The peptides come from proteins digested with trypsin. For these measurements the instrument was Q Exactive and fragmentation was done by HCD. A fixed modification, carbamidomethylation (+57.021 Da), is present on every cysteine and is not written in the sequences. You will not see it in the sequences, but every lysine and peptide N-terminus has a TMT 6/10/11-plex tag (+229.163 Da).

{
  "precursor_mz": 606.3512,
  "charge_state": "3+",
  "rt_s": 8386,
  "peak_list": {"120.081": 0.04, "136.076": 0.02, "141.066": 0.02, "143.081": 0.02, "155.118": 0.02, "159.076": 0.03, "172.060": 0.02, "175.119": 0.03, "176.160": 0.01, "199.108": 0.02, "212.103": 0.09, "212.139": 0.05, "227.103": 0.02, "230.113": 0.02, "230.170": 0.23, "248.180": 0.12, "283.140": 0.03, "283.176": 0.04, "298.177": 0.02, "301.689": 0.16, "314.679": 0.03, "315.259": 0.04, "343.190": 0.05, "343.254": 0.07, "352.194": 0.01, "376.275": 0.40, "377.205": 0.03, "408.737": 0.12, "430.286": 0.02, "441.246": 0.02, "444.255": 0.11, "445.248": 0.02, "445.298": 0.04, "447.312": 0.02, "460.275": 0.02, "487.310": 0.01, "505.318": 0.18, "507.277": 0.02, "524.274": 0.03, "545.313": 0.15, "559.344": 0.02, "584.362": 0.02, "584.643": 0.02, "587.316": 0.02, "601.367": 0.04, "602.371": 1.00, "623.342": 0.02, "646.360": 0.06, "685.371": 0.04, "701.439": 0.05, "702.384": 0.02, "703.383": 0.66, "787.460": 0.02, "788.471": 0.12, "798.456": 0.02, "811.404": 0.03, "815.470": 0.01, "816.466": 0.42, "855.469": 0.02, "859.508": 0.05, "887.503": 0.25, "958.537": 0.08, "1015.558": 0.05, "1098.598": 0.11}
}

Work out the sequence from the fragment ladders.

Converting the precursor at m/z 606.3512 (3+) to neutral mass gives 1816.032 Da.

For the y series, read from the C-terminus and start from water plus a proton (19.018):
y1 376.275: +357.257 = K(+229.16)
y2 505.318: +129.043 = E
y3 602.371: +97.053 = P
y4 701.439: +99.068 = V
y6 859.508: +158.069 = a gap (could be A + S, or G + T, in either order)
Last y ion to whole peptide (MH+): 957.53 = an unresolved gap

b ladder as read from the N-terminus, with a proton (1.007) as the base:
b1 343.254: +342.247 = L/I with the terminal +229.16
b2 430.286: +87.032 = S
b3 545.313: +115.027 = D
b4 646.360: +101.047 = T
b5 703.383: +57.023 = G
b6 816.466: +113.083 = L/I
b7 887.503: +71.037 = A
b8 958.537: +71.034 = A
b9 1015.558: +57.021 = G

Given the precursor mass, the b ion at 1015.558 and the y ion at 701.439 break bonds that are 101.05 apart: T

Peptide: ISDTGLAAGTVPEK | calculated mass: 1816.035 Da. The ladders do not distinguish L from I.

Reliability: high, 99%
Peaks accounted for:
- TG-H2O internal, 141.066
- AA internal, 143.081
- TG internal, 159.076
- PE-CO internal, 199.108
- AGT-H2O internal, 212.103
- PE internal, 227.103
- AGT internal, 230.113
- cleaved tag, 230.170
- TVP internal, 298.177
- y3++, 301.689
- a1, 315.259
- b1, 343.254
- y1, 376.275
- b2, 430.286
- y2-H2O, 487.310
- y2, 505.318
- b3, 545.313
- y3-H2O, 584.362
- y3, 602.371
- b4, 646.360
- b5-H2O, 685.371
- y4, 701.439
- b5, 703.383
- a6, 788.471
- b6-H2O, 798.456
- b6, 816.466
- y6, 859.508
- b7, 887.503
- b8, 958.537
- b9, 1015.558
- b10-H2O, 1098.598